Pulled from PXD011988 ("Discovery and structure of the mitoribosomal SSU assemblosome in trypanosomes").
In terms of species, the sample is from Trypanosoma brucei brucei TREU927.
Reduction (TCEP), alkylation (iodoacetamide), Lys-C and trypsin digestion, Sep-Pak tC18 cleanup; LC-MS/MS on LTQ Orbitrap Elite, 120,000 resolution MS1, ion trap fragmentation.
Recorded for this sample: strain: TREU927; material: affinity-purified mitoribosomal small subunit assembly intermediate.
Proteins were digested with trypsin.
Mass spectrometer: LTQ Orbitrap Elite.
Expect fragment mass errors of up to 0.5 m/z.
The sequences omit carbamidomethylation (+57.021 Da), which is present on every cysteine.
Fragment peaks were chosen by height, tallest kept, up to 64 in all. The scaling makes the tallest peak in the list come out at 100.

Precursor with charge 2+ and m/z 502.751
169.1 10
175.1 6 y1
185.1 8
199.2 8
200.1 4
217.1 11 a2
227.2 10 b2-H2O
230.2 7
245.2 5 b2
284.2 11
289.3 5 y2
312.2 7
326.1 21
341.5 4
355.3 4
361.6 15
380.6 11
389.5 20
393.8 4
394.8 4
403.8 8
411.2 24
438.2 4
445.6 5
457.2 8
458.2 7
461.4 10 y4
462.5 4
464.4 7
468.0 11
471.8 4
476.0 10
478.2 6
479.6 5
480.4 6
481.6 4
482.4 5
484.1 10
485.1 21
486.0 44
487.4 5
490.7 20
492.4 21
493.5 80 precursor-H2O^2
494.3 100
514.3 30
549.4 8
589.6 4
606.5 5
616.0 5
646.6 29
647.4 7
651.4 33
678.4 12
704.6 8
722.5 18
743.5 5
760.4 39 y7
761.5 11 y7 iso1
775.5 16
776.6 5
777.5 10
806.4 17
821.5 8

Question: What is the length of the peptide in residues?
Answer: Residues: 9.

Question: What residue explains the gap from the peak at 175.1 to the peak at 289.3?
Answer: Gap 114.2: asparagine (N), residue mass 114.0.

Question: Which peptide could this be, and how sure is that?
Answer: LMNGQTANR
Chance of being right: 99%